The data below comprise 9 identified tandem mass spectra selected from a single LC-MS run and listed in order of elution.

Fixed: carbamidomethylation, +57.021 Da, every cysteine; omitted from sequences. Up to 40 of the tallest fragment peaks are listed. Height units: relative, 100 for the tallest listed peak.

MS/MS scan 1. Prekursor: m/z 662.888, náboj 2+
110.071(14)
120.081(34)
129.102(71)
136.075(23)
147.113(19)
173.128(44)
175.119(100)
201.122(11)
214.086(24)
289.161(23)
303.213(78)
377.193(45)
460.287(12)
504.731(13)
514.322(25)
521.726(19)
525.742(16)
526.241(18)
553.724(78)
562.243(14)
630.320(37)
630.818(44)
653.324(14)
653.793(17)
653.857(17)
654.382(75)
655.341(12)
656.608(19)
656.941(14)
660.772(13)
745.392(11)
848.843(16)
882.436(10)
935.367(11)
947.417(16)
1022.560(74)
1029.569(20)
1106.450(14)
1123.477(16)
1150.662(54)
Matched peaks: 175.12 is y1 | 303.21 is y2 | 1022.56 is b9 | 1150.66 is b10 | 514.32 is y8(2+)
First choice: APEVILRNEKR (confidence 90%)
Intensity explained: 28%

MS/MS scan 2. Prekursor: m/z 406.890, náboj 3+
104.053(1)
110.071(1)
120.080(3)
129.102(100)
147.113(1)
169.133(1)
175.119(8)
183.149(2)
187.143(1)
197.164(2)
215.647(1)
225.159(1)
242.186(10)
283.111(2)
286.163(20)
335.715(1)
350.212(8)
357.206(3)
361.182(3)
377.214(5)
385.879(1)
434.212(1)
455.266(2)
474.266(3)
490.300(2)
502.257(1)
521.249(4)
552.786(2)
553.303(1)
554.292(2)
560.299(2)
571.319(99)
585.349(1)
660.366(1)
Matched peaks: 175.12 is y1 | 521.25 is y4 | 560.30 is y9(2+) | 434.21 is y3
First choice: VLRDTLSCVR (confidence 90%)
Intensity explained: 5%

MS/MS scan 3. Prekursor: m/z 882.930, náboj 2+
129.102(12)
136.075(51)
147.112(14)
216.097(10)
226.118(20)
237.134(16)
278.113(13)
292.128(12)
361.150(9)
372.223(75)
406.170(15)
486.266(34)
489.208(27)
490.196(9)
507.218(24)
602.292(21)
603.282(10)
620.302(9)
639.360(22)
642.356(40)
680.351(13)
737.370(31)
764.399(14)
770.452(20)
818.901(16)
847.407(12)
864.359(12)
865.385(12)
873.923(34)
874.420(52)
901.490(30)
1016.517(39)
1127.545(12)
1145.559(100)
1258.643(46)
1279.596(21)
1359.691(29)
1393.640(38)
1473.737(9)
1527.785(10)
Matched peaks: 1145.56 is y10 | 372.22 is y3 | 874.42 is p-NH3(2+) | 136.08 is imm(Y) | 1258.64 is y11 | 642.36 is y6 | 1016.52 is y9 | 1393.64 is b13 | 873.92 is p-H2O(2+) | 486.27 is y4 | 737.37 is y13(2+) | 901.49 is y8 | 1359.69 is y12 | 489.21 is b5-H2O | 507.22 is b5 | 602.29 is b6-H2O | 1279.60 is b12 | 226.12 is internal-PQ | 770.45 is y7 | 818.90 is y14(2+) | 406.17 is b4 | 147.11 is y1 | 278.11 is internal-YN | 680.35 is y12(2+) | 847.41 is y15(2+) | 1127.55 is y10-H2O | 292.13 is b3 | 129.10 is y1-H2O | 216.10 is internal-NT | 603.28 is b6-NH3 | 490.20 is b5-NH3 | 1473.74 is y13 | 620.30 is b6
First choice: AGYNTIEDMKGVNPQK (confidence 99%)
Intensity explained: 91%

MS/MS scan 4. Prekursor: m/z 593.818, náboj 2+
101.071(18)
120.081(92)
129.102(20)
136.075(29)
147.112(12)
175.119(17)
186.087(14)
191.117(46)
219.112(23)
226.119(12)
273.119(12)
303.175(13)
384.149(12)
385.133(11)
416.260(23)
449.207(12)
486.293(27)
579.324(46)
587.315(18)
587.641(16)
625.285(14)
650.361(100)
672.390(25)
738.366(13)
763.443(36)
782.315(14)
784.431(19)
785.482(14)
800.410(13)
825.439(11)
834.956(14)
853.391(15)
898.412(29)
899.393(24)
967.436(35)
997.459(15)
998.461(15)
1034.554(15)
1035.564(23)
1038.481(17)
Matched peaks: 486.29 is y4 | 672.39 is y6 | 129.10 is y1-H2O | 101.07 is imm(Q) | 785.48 is y7 | 384.15 is b4-H2O | 147.11 is y1 | 385.13 is b4-NH3
First choice: ESGQISVPEIK (confidence 90%)
Intensity explained: 15%
Likely interfering peptide: QGDTVNKGDVIAYIQR/3 at m/z 592.98, with 175.12 is y1 | 186.09 is b2 | 303.18 is y2 | 416.26 is y3 | 579.32 is y4 | 650.36 is y5 | 763.44 is y6

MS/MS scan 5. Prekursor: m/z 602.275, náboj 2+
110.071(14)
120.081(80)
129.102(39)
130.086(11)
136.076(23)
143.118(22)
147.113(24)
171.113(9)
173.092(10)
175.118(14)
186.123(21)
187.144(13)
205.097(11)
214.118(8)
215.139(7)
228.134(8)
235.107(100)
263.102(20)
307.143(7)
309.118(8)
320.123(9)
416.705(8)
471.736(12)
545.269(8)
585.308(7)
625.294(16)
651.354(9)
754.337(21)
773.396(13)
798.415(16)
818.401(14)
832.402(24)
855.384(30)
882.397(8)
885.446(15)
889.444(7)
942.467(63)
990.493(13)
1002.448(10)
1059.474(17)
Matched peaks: 129.10 is y1-H2O | 147.11 is y1 | 832.40 is y6 | 130.09 is y1-NH3 | 173.09 is a2 | 416.71 is y6(2+) | 307.14 is y2
First choice: EAGNPWELCK (confidence 90%)
Intensity explained: 16%
Likely interfering peptide: DFGSFDNFKK/2 at m/z 602.78, with 263.10 is b2 | 320.12 is b3 | 798.42 is y6 | 885.45 is y7 | 942.47 is y8

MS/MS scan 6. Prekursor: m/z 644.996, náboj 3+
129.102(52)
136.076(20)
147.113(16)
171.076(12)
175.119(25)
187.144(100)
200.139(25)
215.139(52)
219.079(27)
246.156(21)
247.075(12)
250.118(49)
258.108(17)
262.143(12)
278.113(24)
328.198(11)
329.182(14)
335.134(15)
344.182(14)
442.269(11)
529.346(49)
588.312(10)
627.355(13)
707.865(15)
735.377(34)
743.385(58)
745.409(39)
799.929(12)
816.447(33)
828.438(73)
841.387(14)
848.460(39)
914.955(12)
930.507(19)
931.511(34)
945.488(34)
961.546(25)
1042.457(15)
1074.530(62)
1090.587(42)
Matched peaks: 828.44 is y17(2+) | 743.39 is y15(2+) | 129.10 is y1-H2O | 250.12 is a2 | 278.11 is b2 | 136.08 is imm(Y) | 258.11 is internal-AAD | 147.11 is y1 | 707.87 is y14(2+) | 335.13 is b3 | 344.18 is y3-NH3 | 799.93 is y16(2+) | 262.14 is y2
First choice: NYGIAADRLNIEAGGGVDK (confidence 90%)
Intensity explained: 33%
Likely interfering peptide: AKEILFNIDAR/2 at m/z 645.36, with 175.12 is y1 | 200.14 is b2 | 246.16 is y2 | 329.18 is b3 | 588.31 is y5 | 735.38 is y6 | 848.46 is y7 | 961.55 is y8 | 1090.59 is y9

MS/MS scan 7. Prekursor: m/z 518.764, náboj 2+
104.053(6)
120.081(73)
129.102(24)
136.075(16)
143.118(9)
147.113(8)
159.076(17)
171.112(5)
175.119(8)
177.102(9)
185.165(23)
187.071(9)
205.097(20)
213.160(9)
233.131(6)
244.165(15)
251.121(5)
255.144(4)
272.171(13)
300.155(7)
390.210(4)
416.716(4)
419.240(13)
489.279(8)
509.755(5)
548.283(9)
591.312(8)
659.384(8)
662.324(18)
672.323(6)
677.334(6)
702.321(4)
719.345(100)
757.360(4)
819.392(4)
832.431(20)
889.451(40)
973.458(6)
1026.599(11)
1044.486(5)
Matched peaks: 719.35 is y6 | 120.08 is imm(F) | 889.45 is y8 | 832.43 is y7 | 205.10 is b2 | 662.32 is y5 | 419.24 is y3 | 272.17 is y2 | 177.10 is a2 | 143.12 is internal-GI-CO | 548.28 is y4 | 175.12 is y1 | 171.11 is internal-GI | 509.76 is p-H2O(2+) | 255.14 is y2-NH3 | 416.72 is y7(2+) | 702.32 is y6-NH3
First choice: FGIGNEFPR (confidence 99%)
Intensity explained: 62%

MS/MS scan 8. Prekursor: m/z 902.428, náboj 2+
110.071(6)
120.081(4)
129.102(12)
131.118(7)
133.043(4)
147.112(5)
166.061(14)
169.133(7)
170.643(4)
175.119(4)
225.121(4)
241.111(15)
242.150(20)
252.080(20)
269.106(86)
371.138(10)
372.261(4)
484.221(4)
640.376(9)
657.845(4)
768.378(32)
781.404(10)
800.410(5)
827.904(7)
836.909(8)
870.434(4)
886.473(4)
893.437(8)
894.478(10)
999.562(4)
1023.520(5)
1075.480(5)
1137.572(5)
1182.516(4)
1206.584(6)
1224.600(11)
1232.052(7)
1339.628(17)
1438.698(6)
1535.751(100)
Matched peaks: 1535.75 is y14 | 269.11 is b2 | 768.38 is y14(2+) | 242.15 is internal-LAG | 1339.63 is y12 | 241.11 is a2 | 1224.60 is y11 | 894.48 is y8 | 781.40 is y7 | 836.91 is y15(2+) | 827.90 is y15-H2O(2+) | 1438.70 is y13 | 1206.58 is y11-H2O | 110.07 is imm(H) | 1137.57 is y10 | 1023.52 is y9 | 175.12 is y1 | 120.08 is imm(F)
First choice: MHPVDSNEISFMLAGR (confidence 99%)
Intensity explained: 71%

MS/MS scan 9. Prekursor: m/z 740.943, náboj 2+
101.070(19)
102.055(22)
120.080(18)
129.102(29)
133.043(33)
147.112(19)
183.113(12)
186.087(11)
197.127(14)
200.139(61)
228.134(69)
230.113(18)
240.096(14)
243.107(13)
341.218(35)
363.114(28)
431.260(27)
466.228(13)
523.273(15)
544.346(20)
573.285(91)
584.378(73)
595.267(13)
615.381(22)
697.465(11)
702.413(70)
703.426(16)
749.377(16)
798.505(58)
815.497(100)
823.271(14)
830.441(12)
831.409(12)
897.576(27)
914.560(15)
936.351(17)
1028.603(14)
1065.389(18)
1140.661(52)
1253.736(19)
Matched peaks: 584.38 is y6 | 228.13 is b2 | 200.14 is a2 | 798.51 is y8 | 1140.66 is y11 | 341.22 is b3 | 129.10 is y1-H2O | 897.58 is y9 | 1253.74 is y12 | 101.07 is imm(Q) | 147.11 is y1 | 697.47 is y7
First choice: NLIDQVTIPAGVLK (confidence 99%)
Intensity explained: 41%
Likely interfering peptide: MACPDM[Oxidation]TLEQNVLSALGQVK/3 at m/z 741.03, with 363.11 is b3 | 431.26 is y4 | 544.35 is y5 | 615.38 is y6 | 702.41 is y7 | 815.50 is y8 | 914.56 is y9 | 1028.60 is y10

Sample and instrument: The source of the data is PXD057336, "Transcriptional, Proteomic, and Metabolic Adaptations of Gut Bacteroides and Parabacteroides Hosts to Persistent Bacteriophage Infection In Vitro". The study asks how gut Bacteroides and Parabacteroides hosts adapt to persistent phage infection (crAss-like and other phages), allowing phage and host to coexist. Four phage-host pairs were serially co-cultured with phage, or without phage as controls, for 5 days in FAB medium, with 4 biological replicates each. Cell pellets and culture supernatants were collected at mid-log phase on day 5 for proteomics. Digested with trypsin. Run on Orbitrap Exploris 480, fragmented with HCD.